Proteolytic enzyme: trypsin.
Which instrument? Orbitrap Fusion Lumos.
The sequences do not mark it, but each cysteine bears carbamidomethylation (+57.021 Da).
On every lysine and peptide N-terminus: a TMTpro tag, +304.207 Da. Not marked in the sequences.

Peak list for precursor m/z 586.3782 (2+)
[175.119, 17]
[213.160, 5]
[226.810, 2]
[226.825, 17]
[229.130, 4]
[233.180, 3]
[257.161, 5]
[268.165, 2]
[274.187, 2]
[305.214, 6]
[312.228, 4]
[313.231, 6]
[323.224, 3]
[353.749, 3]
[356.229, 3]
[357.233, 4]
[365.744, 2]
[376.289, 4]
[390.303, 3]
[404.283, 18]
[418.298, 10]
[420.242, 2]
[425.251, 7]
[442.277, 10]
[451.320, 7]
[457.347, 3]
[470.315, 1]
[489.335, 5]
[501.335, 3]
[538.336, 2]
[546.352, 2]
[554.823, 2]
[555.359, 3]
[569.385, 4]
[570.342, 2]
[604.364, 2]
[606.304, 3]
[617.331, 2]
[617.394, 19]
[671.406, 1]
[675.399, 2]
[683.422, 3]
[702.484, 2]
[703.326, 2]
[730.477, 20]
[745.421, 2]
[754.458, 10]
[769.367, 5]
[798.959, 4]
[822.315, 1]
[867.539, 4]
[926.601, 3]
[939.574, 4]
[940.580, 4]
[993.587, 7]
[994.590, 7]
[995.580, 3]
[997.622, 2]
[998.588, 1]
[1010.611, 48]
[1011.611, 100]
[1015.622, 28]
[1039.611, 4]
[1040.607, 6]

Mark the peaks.
175.12: y1 +R | 442.28: y4 +PVA | 555.36: y5 +L | 683.42: y6 +Q | 754.46: y7 +A | 418.30: b1 +L | 489.34: b2 +A | 617.39: b3 +Q | 730.48: b4 +L | 926.60: b6 +PV | 229.13: y2-NH3 | 425.25: y4-NH3 | 538.34: y5-NH3 | 390.30: a1 | 702.48: a4 | 268.17: int(PVA) | 305.21: cleaved tag

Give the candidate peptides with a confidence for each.
LAQLPVAR
Confidence: near certain, 99%

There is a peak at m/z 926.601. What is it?
The peak at m/z 926.601 is assigned to b6, which represents the first 6 residues (LAQLPV), charge 1+.

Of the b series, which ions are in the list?
b1, b2, b3, b4 and b6.